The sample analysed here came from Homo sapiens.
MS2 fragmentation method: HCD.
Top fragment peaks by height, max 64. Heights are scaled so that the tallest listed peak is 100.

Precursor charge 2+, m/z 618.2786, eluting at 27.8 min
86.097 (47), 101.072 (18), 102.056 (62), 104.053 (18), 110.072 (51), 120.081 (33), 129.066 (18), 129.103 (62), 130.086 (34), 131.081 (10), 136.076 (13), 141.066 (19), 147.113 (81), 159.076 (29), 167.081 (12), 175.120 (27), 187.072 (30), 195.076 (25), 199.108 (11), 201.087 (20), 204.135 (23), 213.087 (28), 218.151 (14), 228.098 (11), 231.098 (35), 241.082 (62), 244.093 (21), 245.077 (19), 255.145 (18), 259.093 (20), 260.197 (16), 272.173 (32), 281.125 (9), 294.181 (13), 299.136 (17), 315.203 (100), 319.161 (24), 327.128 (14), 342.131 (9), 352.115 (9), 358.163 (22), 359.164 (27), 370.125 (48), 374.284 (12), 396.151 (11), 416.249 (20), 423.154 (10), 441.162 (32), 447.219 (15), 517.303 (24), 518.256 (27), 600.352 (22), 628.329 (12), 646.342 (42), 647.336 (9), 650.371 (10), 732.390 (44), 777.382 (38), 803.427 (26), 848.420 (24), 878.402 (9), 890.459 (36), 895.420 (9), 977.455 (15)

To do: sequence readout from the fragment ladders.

The precursor's neutral mass is 1234.543 Da, given m/z 618.2786 and charge 2+.

Starting from water plus a proton (19.018), the y series reads from the C-terminus:
y1 147.113: +128.095 = K
y2 218.151: +71.038 = A
y3 315.203: +97.052 = P
y4 416.249: +101.046 = T
y5 517.303: +101.054 = T
y6 646.342: +129.039 = E
y7 777.382: +131.040 = M
y8 848.420: +71.038 = A
y9 977.455: +129.035 = E
Between the last y ion and the whole peptide (MH+): 258.09 = perhaps E + E

That gives <gap 258.09>EAMETTPAK; these steps do not settle the rest.

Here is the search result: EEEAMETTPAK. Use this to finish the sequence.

The gap of 258.09 is EE, calculated 258.085.
Calculated mass 1234.539 Da; observed 1234.543 Da.

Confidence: firm, 99%
Fragment assignments:
* 102.056 = a1
* 104.053 = M immonium
* 129.103 = y1-H2O
* 130.086 = y1-NH3
* 147.113 = y1
* 199.108 = int(TP)
* 201.087 = int(EA)
* 218.151 = y2
* 231.098 = a2
* 241.082 = b2-H2O
* 259.093 = b2
* 315.203 = y3
* 370.125 = b3-H2O
* 416.249 = y4
* 441.162 = b4-H2O
* 517.303 = y5
* 628.329 = y6-H2O
* 646.342 = y6
* 777.382 = y7
* 848.420 = y8
* 977.455 = y9